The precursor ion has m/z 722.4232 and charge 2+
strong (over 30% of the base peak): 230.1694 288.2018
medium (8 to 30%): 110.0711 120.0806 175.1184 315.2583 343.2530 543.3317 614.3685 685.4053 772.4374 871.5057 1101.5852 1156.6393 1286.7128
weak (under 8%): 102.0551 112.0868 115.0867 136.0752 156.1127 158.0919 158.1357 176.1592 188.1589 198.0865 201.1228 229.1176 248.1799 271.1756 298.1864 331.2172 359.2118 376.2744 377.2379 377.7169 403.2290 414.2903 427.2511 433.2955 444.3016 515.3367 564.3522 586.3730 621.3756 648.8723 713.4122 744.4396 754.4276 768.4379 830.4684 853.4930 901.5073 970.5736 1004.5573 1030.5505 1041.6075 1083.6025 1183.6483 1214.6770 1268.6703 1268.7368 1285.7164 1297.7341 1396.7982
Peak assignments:
mz,ion
175.1184,y1 +R
288.2018,y2 +L
403.2290,y3 +D
830.4684,y8
901.5073,y9 +A
1030.5505,y10 +E
1101.5852,y11 +A
343.2530,b1 +[TMT6plex]-L
414.2903,b2 +A
543.3317,b3 +E
614.3685,b4 +A
685.4053,b5 +A
772.4374,b6 +S
871.5057,b7 +V
970.5736,b8 +V
1041.6075,b9 +A
1156.6393,b10 +D
158.0919,y1-NH3
271.1756,y2-NH3
754.4276,b6-H2O
853.4930,b7-H2O
315.2583,a1
515.3367,a3
586.3730,a4
744.4396,a6
713.4122,parent-H2O(2+)
201.1228,int(DL-CO)
229.1176,int(DL)
102.0551,E immonium
112.0868,R-NH3 immonium
230.1694,tag ion
Peptide candidates: {"[TMT6plex]-LAEAASVVADLR": "secure"}
Monoisotopic mass: 1442.8296 Da; Explained intensity: 68%; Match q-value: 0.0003; Source protein: Mab-21-like HhH/H2TH-like domain-containing protein (NEMVEDRAFT_v1g199927, A7RP02); Stretches of unproven order: none

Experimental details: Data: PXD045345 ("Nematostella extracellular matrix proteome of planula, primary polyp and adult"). Origin (species): Nematostella vectensis. The peptides come from proteins digested with trypsin. Acquisition was done on Q Exactive.